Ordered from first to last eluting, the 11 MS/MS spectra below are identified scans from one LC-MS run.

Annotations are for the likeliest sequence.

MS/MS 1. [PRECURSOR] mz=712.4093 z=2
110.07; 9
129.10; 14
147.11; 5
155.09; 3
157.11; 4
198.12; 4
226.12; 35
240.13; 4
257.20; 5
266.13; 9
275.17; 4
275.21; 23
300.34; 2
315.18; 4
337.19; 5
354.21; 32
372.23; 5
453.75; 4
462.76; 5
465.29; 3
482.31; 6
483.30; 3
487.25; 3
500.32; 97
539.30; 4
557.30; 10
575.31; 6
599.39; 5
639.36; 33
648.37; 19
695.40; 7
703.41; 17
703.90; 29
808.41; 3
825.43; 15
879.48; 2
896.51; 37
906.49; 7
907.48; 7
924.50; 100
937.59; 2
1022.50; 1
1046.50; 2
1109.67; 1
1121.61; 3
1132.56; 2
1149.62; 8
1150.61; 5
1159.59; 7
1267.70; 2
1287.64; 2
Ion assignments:
147.11 y1
275.21 y2
500.32 y4
599.39 y5
1267.70 y13
315.18 b3
825.43 b9
924.50 b10
462.76 b10(2+)
1149.62 b12
575.31 b12(2+)
639.36 b13(2+)
129.10 y1-H2O
257.20 y2-H2O
482.31 y4-H2O
808.41 b9-NH3
906.49 b10-H2O
907.48 b10-NH3
453.75 b10-H2O(2+)
896.51 a10
1121.61 a12
703.41 precursor-H2O(2+)
703.90 precursor-NH3(2+)
198.12 internal PQ-CO
226.12 internal PQ
354.21 internal PQK
Ranking:
  RSAPGGGNKVPQKK, 90%
Elemental formula: C60H106N22O18
Calculated mass: 1422.8055 Da
Taxon: Mus musculus

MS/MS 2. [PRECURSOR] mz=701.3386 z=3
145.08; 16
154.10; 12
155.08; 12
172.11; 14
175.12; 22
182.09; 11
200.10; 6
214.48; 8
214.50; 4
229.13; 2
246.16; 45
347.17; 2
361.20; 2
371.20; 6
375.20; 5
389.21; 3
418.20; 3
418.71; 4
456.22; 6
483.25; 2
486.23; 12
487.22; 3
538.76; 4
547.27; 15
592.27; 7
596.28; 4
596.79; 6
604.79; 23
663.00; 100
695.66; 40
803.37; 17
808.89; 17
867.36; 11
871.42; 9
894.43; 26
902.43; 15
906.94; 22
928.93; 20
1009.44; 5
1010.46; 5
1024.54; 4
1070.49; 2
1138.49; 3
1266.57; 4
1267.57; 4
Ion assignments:
175.12 y1
246.16 y2
375.20 y3
894.43 y7
1009.44 y8
1138.49 y9
808.89 y13(2+)
663.00 y16(3+)
371.20 b3
486.23 b4
418.71 b7(2+)
547.27 b9(2+)
604.79 b10(2+)
928.93 b15(2+)
229.13 y2-NH3
538.76 b9-NH3(2+)
596.28 b10-NH3(2+)
695.66 precursor-NH3(3+)
Ranking:
  DVRDGHRKEDVYQEEAR, 99%
Elemental formula: C86H136N30O32
Calculated mass: 2100.9937 Da
Taxon: Mus musculus

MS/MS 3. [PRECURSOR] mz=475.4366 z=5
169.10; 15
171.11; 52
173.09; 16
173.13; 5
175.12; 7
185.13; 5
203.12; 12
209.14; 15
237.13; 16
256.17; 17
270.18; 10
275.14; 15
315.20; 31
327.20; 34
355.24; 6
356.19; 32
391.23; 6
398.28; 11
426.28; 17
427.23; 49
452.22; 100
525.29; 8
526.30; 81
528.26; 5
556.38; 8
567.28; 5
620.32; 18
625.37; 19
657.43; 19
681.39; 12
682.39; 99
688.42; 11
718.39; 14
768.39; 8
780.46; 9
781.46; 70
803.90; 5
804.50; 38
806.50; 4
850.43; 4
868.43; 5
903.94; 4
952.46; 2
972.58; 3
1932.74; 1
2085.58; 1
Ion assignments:
175.12 y1
528.26 y4
768.39 y13(2+)
803.90 y14(2+)
868.43 y15(2+)
903.94 y16(2+)
952.46 y17(2+)
567.28 b6
620.32 b7-H2O
173.09 a2
Ranking:
  AEPATPAEAAQSDRHSLLEHSR, 90%
Elemental formula: C98H157N33O36
Calculated mass: 2372.1469 Da
Taxon: Mus musculus
Probable co-eluting peptide: HVTNPAFTKLPAK, 3+, precursor 475.27. Ions: b2 237.13, y3 315.20, b4 452.22, y5 556.38, y6 657.43, y7 804.50

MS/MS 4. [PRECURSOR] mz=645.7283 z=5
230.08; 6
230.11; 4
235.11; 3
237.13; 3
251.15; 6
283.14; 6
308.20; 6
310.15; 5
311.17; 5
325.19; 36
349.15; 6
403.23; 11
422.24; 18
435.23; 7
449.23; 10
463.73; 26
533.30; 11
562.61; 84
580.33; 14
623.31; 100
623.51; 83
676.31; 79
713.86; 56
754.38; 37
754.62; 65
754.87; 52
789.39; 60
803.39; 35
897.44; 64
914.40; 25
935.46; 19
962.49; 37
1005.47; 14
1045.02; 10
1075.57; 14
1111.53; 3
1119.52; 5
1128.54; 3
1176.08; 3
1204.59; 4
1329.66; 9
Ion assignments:
310.15 y5(2+)
676.31 y6
789.39 y7
463.73 y8(2+)
562.61 y15(3+)
1176.08 y22(2+)
1204.59 y23(2+)
803.39 y23(3+)
897.44 y26(3+)
935.46 y27(3+)
308.20 b3
283.14 internal PGQ
325.19 internal PLN
422.24 internal PPLN
Ranking:
  IPPLNPGQGPGPNKGDTRGPPNHHLGPMSER, 90%
Elemental formula: C138H218N46O42S
Calculated mass: 3223.6057 Da
Taxon: Mus musculus

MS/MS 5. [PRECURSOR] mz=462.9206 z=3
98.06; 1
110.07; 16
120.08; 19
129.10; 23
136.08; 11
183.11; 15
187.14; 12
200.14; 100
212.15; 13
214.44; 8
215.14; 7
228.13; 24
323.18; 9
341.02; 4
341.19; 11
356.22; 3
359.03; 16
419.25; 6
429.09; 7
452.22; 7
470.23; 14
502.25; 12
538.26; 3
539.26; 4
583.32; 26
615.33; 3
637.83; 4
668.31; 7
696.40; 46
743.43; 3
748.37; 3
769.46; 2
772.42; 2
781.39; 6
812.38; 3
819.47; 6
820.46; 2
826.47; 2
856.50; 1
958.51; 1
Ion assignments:
502.25 y4
615.33 y5
743.43 y6
856.50 y7
215.14 b2
772.42 b7
129.10 y1-H2O
187.14 a2
Ranking:
  LTDSNLKIPEEK, 90%
Elemental formula: C60H103N15O22
Calculated mass: 1385.7402 Da
Taxon: Mus musculus

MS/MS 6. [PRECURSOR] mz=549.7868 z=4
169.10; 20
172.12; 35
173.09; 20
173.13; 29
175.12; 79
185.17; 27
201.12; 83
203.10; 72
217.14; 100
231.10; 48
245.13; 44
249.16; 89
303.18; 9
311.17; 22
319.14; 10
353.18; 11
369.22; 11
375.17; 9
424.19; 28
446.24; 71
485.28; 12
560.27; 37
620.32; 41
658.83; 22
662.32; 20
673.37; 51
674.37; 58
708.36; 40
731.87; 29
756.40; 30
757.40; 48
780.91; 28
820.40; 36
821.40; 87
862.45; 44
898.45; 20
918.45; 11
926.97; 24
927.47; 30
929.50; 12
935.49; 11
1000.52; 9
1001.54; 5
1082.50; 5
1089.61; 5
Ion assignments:
620.32 y5
1089.61 y9
780.91 y13(2+)
862.45 y14(2+)
926.97 y15(2+)
245.13 b2
918.45 y15-NH3(2+)
217.14 a2
927.47 y15(2+)+i
Ranking:
  MLVEYTQNQKEVLSEKEK, 90%
Elemental formula: C95H158N24O33S
Calculated mass: 2195.1144 Da
Taxon: Mus musculus

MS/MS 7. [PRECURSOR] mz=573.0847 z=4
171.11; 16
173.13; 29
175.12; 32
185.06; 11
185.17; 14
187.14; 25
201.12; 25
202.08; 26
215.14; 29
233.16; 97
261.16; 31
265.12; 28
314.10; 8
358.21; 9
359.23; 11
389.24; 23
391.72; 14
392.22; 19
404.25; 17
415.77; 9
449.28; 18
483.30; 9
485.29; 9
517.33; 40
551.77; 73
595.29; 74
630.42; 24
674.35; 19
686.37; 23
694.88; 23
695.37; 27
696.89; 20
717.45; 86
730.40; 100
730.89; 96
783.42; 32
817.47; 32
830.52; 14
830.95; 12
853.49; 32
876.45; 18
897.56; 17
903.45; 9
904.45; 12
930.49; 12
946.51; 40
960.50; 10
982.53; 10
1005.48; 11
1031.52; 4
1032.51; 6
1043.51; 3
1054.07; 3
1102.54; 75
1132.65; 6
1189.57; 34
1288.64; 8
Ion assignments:
404.25 y3
517.33 y4
630.42 y5
717.45 y6
359.23 y6(2+)
830.52 y7
415.77 y7(2+)
1132.65 y11
696.89 y13(2+)
817.47 y15(2+)
897.56 b7
449.28 b7(2+)
694.88 b12(2+)
730.40 b13(2+)
686.37 b12-NH3(2+)
Ranking:
  RIEKELKPYGSSAISILKEK, 90%
Elemental formula: C103H177N27O31
Calculated mass: 2288.3104 Da
Taxon: Mus musculus

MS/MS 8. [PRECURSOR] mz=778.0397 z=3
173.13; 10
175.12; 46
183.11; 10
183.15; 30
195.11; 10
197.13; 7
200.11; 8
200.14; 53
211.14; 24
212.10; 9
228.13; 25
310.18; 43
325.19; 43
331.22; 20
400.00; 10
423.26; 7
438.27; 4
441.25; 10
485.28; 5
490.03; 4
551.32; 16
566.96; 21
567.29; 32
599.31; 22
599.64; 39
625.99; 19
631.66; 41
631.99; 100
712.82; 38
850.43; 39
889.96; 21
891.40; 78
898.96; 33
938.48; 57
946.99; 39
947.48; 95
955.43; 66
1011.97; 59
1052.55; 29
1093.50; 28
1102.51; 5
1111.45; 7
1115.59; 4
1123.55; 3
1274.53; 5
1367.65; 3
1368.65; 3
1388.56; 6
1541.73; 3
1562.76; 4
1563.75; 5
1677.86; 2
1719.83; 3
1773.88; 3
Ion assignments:
310.18 y2
423.26 y3
551.32 y4
712.82 b11(2+)
891.40 b14(2+)
955.43 b15(2+)
1011.97 b16(2+)
1093.50 b17(2+)
212.10 a2
Ranking:
  [-17.0265]-QQERLEEREQDIEDQLYK, 90%
Elemental formula: C98H154N28O38
Calculated mass: 2331.0979 Da
Taxon: Mus musculus

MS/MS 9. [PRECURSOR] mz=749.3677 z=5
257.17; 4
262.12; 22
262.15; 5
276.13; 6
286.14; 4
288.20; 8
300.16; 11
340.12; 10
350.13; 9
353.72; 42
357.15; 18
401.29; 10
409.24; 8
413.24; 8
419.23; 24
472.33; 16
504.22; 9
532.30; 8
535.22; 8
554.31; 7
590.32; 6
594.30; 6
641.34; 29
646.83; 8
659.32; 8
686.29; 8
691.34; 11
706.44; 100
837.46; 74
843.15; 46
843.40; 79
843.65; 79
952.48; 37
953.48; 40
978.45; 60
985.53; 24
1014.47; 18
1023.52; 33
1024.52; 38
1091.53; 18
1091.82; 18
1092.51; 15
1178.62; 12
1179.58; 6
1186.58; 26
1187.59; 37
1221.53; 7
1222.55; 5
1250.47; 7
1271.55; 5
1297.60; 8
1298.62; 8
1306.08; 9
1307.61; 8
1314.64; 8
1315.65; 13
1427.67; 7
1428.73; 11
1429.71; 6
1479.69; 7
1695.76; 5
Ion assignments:
288.20 y2
401.29 y3
472.33 y4
706.44 y6
353.72 y6(2+)
532.30 y9(2+)
1178.62 y10
1479.69 y13
978.45 y17(2+)
1024.52 b19(2+)
409.24 y7-H2O(2+)
300.16 internal AVE
413.24 internal LAVE
535.22 internal PDNHA
Ranking:
  ALAVELLDKVSNPDNHAPYSEGDEDDLEPHAIIR, 90%
Elemental formula: C162H252N44O58
Calculated mass: 3741.8122 Da
Taxon: Mus musculus

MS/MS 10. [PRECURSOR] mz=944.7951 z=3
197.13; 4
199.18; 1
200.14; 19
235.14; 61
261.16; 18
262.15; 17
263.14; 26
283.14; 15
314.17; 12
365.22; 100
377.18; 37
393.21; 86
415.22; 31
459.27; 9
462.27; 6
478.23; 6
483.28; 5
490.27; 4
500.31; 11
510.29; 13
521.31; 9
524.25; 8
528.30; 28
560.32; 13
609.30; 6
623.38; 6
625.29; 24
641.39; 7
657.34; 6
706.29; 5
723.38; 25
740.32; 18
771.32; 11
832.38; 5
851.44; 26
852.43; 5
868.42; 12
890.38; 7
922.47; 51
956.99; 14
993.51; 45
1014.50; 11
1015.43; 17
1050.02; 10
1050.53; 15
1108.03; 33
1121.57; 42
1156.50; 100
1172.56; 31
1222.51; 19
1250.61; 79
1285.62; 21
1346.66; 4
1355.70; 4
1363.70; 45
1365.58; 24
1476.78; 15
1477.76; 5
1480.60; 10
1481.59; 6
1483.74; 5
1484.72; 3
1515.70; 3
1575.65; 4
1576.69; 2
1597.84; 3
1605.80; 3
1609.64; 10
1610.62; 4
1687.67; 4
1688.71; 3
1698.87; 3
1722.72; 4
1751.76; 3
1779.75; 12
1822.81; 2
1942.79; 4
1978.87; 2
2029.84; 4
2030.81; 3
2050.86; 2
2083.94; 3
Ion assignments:
261.16 y2
521.31 y4
1483.74 y12
956.99 y16(2+)
1014.50 y17(2+)
1050.02 y18(2+)
1285.62 y22(2+)
263.14 b2
377.18 b3
490.27 b4
235.14 a2
462.27 a4
1050.53 y18(2+)+i
Ranking:
  YVNLEDADSQTIESYRNEIAFLNK, 90%
Elemental formula: C124H190N32O44
Calculated mass: 2831.3614 Da
Taxon: Mus musculus

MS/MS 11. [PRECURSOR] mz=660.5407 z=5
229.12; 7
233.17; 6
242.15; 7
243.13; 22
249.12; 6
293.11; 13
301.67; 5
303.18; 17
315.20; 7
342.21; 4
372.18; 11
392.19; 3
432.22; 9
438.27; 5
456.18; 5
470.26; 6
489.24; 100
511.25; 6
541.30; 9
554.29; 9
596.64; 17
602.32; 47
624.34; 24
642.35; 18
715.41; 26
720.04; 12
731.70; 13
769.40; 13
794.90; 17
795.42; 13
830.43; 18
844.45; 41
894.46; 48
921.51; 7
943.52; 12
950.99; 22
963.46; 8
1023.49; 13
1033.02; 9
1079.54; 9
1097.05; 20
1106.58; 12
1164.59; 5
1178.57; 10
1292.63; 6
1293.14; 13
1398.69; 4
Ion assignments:
303.18 y2
432.22 y3
489.24 y4
602.32 y5
301.67 y5(2+)
715.41 y6
844.45 y7
943.52 y8
1106.58 y9
1398.69 y11
794.90 b13(2+)
830.43 b14(2+)
894.46 b15(2+)
596.64 b15(3+)
950.99 b16(2+)
1097.05 b18(2+)
731.70 b18(3+)
1178.57 b19(2+)
1292.63 b21(2+)
229.12 internal DI
242.15 internal QI
243.13 internal LE
293.11 internal YE
456.18 internal YEY
Ranking:
  RDTERNKDIAFLEAQIYEYVEILGEQR, 90%
Elemental formula: C145H228N40O48
Calculated mass: 3297.6630 Da
Taxon: Mus musculus

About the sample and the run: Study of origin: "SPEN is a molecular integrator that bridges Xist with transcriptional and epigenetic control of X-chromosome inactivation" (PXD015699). The sample was sourced from Mus musculus. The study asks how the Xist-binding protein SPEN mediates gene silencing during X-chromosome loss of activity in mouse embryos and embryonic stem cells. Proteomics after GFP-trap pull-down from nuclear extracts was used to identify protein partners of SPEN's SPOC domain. Nuclear extracts from 50 million cells, sonication and Benzonase digestion, overnight GFP-trap magnetic agarose immunoprecipitation, five washes. Sample conditions: material: nuclear extract; extract: GFP-trap immunoprecipitate. Enzyme: trypsin. Tandem mass spectra were obtained on Q Exactive HF-X by means of HCD fragmentation.